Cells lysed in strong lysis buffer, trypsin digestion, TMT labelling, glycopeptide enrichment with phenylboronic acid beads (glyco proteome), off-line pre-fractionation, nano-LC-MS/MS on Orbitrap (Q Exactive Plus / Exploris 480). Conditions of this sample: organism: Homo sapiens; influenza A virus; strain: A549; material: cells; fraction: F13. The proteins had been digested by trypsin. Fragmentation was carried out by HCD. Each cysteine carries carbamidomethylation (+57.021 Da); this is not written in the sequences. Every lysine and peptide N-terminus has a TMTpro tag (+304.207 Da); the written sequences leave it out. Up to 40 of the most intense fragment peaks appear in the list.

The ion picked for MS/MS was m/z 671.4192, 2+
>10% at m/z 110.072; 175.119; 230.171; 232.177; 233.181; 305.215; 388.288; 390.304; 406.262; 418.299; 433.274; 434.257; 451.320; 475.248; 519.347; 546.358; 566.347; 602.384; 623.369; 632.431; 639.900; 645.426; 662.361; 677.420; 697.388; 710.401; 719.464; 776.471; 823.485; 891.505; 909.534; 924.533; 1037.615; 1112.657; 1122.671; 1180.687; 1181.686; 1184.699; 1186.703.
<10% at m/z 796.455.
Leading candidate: ITLSGDK (confidence 99%)
Formula: C47[13C]14H106N10[15N]4O18
Share of listed intensity explained: 37%
Bonds covered: 6 of 6
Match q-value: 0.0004
Taxon: Homo sapiens
Order taken from the database: none
Identified fragments: 305.215 -> intact tag; 390.304 -> a1; 418.299 -> b1; 451.320 -> y1; 519.347 -> b2; 566.347 -> y2; 623.369 -> y3; 632.431 -> b3; 710.401 -> y4; 719.464 -> b4; 823.485 -> y5; 891.505 -> b6; 924.533 -> y6